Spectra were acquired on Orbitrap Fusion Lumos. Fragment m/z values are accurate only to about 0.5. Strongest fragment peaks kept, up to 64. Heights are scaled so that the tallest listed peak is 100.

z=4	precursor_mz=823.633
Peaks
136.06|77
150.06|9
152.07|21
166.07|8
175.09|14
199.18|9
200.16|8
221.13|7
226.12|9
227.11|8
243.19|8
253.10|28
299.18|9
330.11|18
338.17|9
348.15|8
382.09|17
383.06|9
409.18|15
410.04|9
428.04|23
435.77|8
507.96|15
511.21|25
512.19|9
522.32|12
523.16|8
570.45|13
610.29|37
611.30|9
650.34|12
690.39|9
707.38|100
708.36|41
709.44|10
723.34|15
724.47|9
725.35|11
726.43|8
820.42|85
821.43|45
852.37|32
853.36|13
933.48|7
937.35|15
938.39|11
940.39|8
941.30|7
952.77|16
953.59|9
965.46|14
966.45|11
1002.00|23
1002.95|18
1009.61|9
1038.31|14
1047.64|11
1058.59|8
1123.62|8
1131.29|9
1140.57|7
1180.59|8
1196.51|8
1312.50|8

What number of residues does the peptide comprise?
Residues: 27.

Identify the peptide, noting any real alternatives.
* DHEEVLEIPDRDS[+79.9663]EEELENIIGQIAYR	0.99

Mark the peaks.
y6 (707.38), y7 (820.42), immonium Y (136.06), y7 iso1 (821.43), y6 iso1 (708.36), b5 (610.29), b7 (852.37), b2 (253.10), b4 (511.21), b16^2 (1002.00), b3 (382.09), b15^2 (937.35), b6 (723.34), y3 (409.18), b8 (965.46), y1 (175.09), b7 iso1 (853.36), y4 (522.32), y5 (650.34), y9 (1047.64), b8 iso1 (966.45), b4 iso1 (512.19), b19-H3PO4^2 (1131.29), b17-H3PO4^2 (1009.61), y2 (338.17), b5 iso1 (611.30), y6-NH3 (690.39), b6 iso1 (724.47), b22-H2O^2 (1312.50), y8 (933.48)

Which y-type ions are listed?
y1, y2, y3, y4, y5, y6, y7, y8 and y9.

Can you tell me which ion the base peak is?
What appears at m/z 707.38 is y6, namely the last 6 residues (GQIAYR), charge 1+.